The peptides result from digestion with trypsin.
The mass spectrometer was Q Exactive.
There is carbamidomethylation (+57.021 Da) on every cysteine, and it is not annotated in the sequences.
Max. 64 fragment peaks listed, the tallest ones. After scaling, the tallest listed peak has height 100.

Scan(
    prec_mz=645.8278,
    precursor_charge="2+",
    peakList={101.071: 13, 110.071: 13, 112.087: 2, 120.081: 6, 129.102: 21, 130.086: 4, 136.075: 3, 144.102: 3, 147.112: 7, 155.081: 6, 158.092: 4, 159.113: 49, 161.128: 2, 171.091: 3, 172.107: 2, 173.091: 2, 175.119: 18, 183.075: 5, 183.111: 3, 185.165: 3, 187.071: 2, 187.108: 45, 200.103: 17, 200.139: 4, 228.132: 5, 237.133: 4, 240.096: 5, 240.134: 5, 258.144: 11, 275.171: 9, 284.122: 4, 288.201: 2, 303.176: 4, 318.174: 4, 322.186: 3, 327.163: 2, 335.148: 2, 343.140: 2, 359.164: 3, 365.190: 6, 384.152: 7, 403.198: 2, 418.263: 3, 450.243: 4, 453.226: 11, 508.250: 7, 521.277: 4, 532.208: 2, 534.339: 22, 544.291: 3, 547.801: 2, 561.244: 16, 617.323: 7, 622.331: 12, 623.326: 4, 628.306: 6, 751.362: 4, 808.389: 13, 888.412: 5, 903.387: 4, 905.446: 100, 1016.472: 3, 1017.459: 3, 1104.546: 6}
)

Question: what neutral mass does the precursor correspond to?
A neutral mass of 1289.641 Da follows from (m/z − 1.00728) × 2.

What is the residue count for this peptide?
12 residues in total.

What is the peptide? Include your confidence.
{"SVAQPGETAFQR": "99%"}

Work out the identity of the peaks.
mz,ion
175.119,y1
303.176,y2
450.243,y3
521.277,y4
622.331,y5
751.362,y6
808.389,y7
905.446,y8
453.226,y8^2
1104.546,y10
187.108,b2
258.144,b3
158.092,y1-NH3
888.412,y8-NH3
1016.472,y9-NH3
508.250,y9-H2O^2
240.134,b3-H2O
159.113,a2
155.081,int PG
172.107,int AQ-CO
173.091,int TA
187.071,int GE
200.103,int AQ
284.122,int PGE
101.071,imm. Q
112.087,imm. R-NH3
120.081,imm. F

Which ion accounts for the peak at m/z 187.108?
The identity of the m/z 187.108 peak is b2: the first 2 residues (SV), charge 1+.

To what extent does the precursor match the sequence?
Error in ppm: +3.6 (calculated m/z 645.8255).

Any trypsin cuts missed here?
There are none.

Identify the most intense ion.
The ion at m/z 905.446 is y8, corresponding to the last 8 residues (PGETAFQR), charge 1+.